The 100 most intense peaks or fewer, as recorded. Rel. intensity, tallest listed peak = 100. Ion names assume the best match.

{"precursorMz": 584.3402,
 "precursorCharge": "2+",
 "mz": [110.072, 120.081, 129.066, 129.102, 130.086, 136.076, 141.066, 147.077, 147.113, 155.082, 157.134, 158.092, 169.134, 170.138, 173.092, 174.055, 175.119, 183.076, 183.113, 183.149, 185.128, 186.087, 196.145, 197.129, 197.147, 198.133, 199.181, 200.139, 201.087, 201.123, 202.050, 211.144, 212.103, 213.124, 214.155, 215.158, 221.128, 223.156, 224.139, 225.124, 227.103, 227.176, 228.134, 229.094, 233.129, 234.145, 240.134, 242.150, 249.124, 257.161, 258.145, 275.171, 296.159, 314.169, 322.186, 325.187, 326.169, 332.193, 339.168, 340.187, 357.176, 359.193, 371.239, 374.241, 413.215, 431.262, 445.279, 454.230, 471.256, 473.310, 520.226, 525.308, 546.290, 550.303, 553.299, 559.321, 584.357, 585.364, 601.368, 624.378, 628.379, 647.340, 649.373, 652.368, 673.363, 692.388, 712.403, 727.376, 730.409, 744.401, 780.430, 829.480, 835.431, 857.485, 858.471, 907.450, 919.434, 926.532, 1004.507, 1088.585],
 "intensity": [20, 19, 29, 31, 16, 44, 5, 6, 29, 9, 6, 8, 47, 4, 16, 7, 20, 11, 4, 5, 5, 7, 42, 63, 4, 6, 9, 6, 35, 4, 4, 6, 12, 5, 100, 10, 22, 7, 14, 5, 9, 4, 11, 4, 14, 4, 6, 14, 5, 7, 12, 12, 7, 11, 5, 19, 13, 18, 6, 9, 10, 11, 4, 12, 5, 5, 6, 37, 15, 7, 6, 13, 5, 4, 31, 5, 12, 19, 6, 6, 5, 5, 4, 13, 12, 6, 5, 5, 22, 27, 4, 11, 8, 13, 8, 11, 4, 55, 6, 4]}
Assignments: y1 +K 147.113, y2 +Q 275.171, y3 +V 374.241, y4 +V 473.310, y5 +Q 601.368, y6 +E 730.409, y7 +V 829.480, y8 +P 926.532, b2 +QI 242.150, y1-18 129.102, y1-17 130.086, y2-18 257.161, y2-17 258.145, y6-18 712.403, b2-18 224.139, b2-17 225.124, a2 214.155, internal-PVE 326.169, internal-VEQ-18 339.168, internal-VEQ 357.176, internal-PVEQ 454.230, internal-PVEQV 553.299, internal-PVEQVV 652.368, a2+i 215.158
Putative peptide: QIPVEQVVQK
Est. probability: 99%
Modifications: none
Elemental formula: C52H90N14O16
Monoisotopic mass: 1166.6659 Da
Share of listed intensity explained: 36%
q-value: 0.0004
Order not shown by the fragments: Q1-I2

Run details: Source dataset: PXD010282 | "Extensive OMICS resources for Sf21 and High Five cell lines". Species listed for the study: Spodoptera frugiperda and Trichoplusia ni. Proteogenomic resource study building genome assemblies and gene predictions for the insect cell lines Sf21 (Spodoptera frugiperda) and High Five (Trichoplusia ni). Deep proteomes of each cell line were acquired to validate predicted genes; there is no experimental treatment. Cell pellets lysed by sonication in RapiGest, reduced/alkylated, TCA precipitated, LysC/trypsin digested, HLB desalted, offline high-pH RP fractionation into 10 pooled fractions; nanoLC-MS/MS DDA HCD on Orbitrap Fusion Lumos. Experimental condition: strain: Sf21; material: cells; extract: tryptic peptides, high pH reversed-phase prefractionated; method: MaxQuant Andromeda peak list, HCD FTMS. Proteins were subjected to digestion with trypsin. Charge deconvolution was applied to those fragments whose charge was readable.